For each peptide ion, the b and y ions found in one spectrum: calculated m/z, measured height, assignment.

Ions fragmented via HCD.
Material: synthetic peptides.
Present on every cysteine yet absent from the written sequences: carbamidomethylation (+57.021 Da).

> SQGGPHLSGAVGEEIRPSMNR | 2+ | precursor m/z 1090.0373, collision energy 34
175.119 (rel. 80)(y1) 564.253 (rel. 65)(b6) 604.287 (rel. 100)(y5) 677.337 (rel. 63)(b7) 764.369 (rel. 31)(b8) 873.472 (rel. 57)(y7) 892.427 (rel. 26)(b10) 925.471 (rel. 25)(y17++)
953.981 (rel. 14)(y18++) 982.492 (rel. 28)(y19++) 991.496 (rel. 31)(b11) 1002.515 (rel. 20)(y8) 1306.602 (rel. 23)(b14) 1502.738 (rel. 18)(y14) 1575.787 (rel. 16)(b16)

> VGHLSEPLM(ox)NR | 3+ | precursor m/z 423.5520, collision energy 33
175.119 (rel. 49)(y1) 275.144 (rel. 3)(y4++) 289.162 (rel. 36)(y2) 294.156 (rel. 62)(b3) 312.161 (rel. 3)(b6++) 323.671 (rel. 25)(y5++) 360.687 (rel. 18)(b7++) 407.240 (rel. 19)(b4)
436.197 (rel. 100)(y3) 494.272 (rel. 13)(b5) 549.281 (rel. 49)(y4) 623.315 (rel. 37)(b6) 646.334 (rel. 24)(y5) 720.367 (rel. 3)(b7)

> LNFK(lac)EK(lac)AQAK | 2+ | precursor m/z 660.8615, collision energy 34
147.113 (rel. 39)(y1) 218.150 (rel. 29)(y2) 228.134 (rel. 83)(b2) 346.208 (rel. 17)(y3) 375.203 (rel. 21)(b3) 417.246 (rel. 48)(y4) 473.764 (rel. 16)(y7++) 547.298 (rel. 25)(y8++)
552.290 (rel. 3)(b8++) 575.319 (rel. 5)(b4) 604.320 (rel. 7)(y9++) 617.362 (rel. 59)(y5) 704.361 (rel. 4)(b5) 746.404 (rel. 100)(y6) 946.520 (rel. 75)(y7) 1093.589 (rel. 72)(y8)
1103.573 (rel. 8)(b8) 1174.610 (rel. 8)(b9) 1207.632 (rel. 16)(y9)

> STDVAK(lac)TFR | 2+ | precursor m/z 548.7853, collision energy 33
175.119 (rel. 9)(y1) 189.087 (rel. 17)(b2) 304.114 (rel. 32)(b3) 312.179 (rel. 1)(y4++) 322.187 (rel. 8)(y2) 347.698 (rel. 2)(y5++) 388.195 (rel. 1)(b7++) 397.232 (rel. 1)(y6++)
403.182 (rel. 3)(b4) 423.235 (rel. 21)(y3) 474.219 (rel. 1)(b5) 505.269 (rel. 1)(y8++) 623.351 (rel. 33)(y4) 674.336 (rel. 1)(b6) 694.388 (rel. 100)(y5) 793.457 (rel. 37)(y6)
908.484 (rel. 82)(y7) 1009.531 (rel. 2)(y8)

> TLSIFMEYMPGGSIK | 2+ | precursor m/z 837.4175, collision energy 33
147.113 (rel. 76)(y1) 215.139 (rel. 27)(b2) 302.171 (rel. 24)(b3) 347.229 (rel. 22)(y3) 558.325 (rel. 100)(y6) 689.365 (rel. 29)(y7) 730.352 (rel. 20)(y13++) 852.428 (rel. 26)(y8)
981.471 (rel. 14)(y9) 1112.511 (rel. 16)(y10)

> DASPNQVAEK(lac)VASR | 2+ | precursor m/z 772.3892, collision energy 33
175.119 (rel. 19)(y1) 187.071 (rel. 14)(b2) 262.151 (rel. 10)(y2) 274.103 (rel. 6)(b3) 333.188 (rel. 22)(y3) 371.156 (rel. 1)(b4) 432.257 (rel. 14)(y4) 485.199 (rel. 2)(b5)
613.258 (rel. 2)(b6) 632.373 (rel. 18)(y5) 635.841 (rel. 21)(y11++) 679.357 (rel. 3)(y12++) 712.326 (rel. 3)(b7) 761.415 (rel. 24)(y6) 832.452 (rel. 100)(y7) 931.521 (rel. 48)(y8)
1059.579 (rel. 25)(y9) 1173.622 (rel. 18)(y10) 1270.675 (rel. 20)(y11) 1357.707 (rel. 2)(y12)

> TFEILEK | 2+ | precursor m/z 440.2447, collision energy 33
147.113 (rel. 65)(y1) 249.123 (rel. 9)(b2) 276.155 (rel. 69)(y2) 378.166 (rel. 1)(b3) 389.239 (rel. 100)(y3) 502.324 (rel. 72)(y4)

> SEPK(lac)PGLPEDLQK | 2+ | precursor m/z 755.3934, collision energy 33
147.113 (rel. 4)(y1) 217.082 (rel. 6)(b2) 275.171 (rel. 3)(y2) 314.135 (rel. 2)(b3) 388.255 (rel. 5)(y3) 498.772 (rel. 2)(y9++) 503.282 (rel. 5)(y4) 514.251 (rel. 3)(b4)
598.830 (rel. 3)(y10++) 611.304 (rel. 1)(b5) 618.311 (rel. 1)(b11++) 632.325 (rel. 1)(y5) 647.356 (rel. 12)(y11++) 729.378 (rel. 27)(y6) 781.409 (rel. 1)(b7) 842.462 (rel. 3)(y7)
899.483 (rel. 5)(y8) 996.536 (rel. 100)(y9) 1196.652 (rel. 2)(y10) 1293.705 (rel. 5)(y11)

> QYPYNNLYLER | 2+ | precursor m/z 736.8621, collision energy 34
175.119 (rel. 58)(y1) 292.129 (rel. 8)(b2) 304.162 (rel. 8)(y2) 417.246 (rel. 7)(y3) 580.309 (rel. 17)(y4) 591.301 (rel. 8)(y9++) 807.436 (rel. 18)(y6) 921.479 (rel. 31)(y7)
1084.542 (rel. 21)(y8) 1181.595 (rel. 100)(y9)

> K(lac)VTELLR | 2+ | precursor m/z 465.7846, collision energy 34
175.119 (rel. 26)(y1) 288.203 (rel. 6)(y2) 300.192 (rel. 5)(b2) 401.239 (rel. 3)(b3) 401.287 (rel. 11)(y3) 530.282 (rel. 1)(b4) 530.330 (rel. 9)(y4) 631.377 (rel. 100)(y5)
730.446 (rel. 29)(y6)